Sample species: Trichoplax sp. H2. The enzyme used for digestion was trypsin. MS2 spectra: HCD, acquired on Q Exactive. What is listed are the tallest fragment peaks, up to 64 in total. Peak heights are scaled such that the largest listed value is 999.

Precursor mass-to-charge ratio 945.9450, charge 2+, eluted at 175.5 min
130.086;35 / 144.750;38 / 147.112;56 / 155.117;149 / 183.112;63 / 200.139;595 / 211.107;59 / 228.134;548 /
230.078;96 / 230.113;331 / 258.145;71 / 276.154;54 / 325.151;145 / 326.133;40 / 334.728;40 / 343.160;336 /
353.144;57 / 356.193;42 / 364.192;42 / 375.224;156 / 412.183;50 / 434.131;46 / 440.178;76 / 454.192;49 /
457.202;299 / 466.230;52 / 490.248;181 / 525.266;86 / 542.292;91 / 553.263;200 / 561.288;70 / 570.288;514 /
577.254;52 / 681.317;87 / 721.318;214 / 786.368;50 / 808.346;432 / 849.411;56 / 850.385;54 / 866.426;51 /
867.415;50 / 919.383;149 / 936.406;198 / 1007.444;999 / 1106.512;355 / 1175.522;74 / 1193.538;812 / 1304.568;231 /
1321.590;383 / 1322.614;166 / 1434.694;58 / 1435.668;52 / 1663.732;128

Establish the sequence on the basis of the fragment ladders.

The precursor has m/z 945.9450 and charge 2+, which gives a neutral mass of 1889.875 Da.

y ladder as read from the C-terminus, with water plus a proton (19.018) as the base:
y1 147.112: +128.094 = K
y2 276.154: +129.042 = E
y3 375.224: +99.070 = V
y4 490.248: +115.024 = D
y5 561.288: +71.040 = A
y6 721.318: +160.030 = C(+57.02)
y7 808.346: +87.028 = S
y8 936.406: +128.060 = Q
y9 1007.444: +71.038 = A
y10 1106.512: +99.068 = V
y11 1193.538: +87.026 = S
y12 1321.590: +128.052 = Q
y13 1434.694: +113.104 = L/I
From the last y ion to the whole peptide (MH+): 456.19 = an unresolved gap

b ladder, starting at 1.007 for a proton, read from the N-terminus:
b2 228.134: +227.127 = maybe A + R, or L/I + N, or Q + V; order not shown
b3 343.160: +115.026 = D
b4 457.202: +114.042 = N
b5 570.288: +113.086 = L/I

The steps fix <gap 227.127>DNLQSVAQSC[Carbamidomethyl]ADVEK, where a mass stands for residues that they leave open. I and L are not distinguished.

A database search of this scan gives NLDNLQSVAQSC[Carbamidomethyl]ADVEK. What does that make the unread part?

227.127 = NL (calculated 227.127)
Its calculated mass is 1889.879 Da, and the precursor gives 1889.875.

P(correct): 99%
Explained peaks: y(9) = 1007.444; y(11) = 1193.538; a(2) = 200.139; b(2) = 228.134; b(5) = 570.288; y(7) = 808.346; y(12) = 1321.590; y(10) = 1106.512; b(3) = 343.160; b(4) = 457.202; y(12)-NH3 = 1304.568; y(6) = 721.318; b(5)-NH3 = 553.263; y(8) = 936.406; y(4) = 490.248; y(3) = 375.224; y(8)-NH3 = 919.383; b(3)-H2O = 325.151; DN internal = 230.078; a(5) = 542.292; b(6)-NH3 = 681.317; b(4)-NH3 = 440.178; y(11)-H2O = 1175.522; y(2)-H2O = 258.145; y(5) = 561.288; b(2)-NH3 = 211.107; y(13) = 1434.694; y(1) = 147.112; y(2) = 276.154; b(8)-H2O = 866.426; b(8)-NH3 = 867.415; SC[Carbamidomethyl]AD internal = 434.131; NLQ internal = 356.193; b(3)-NH3 = 326.133; y(1)-NH3 = 130.086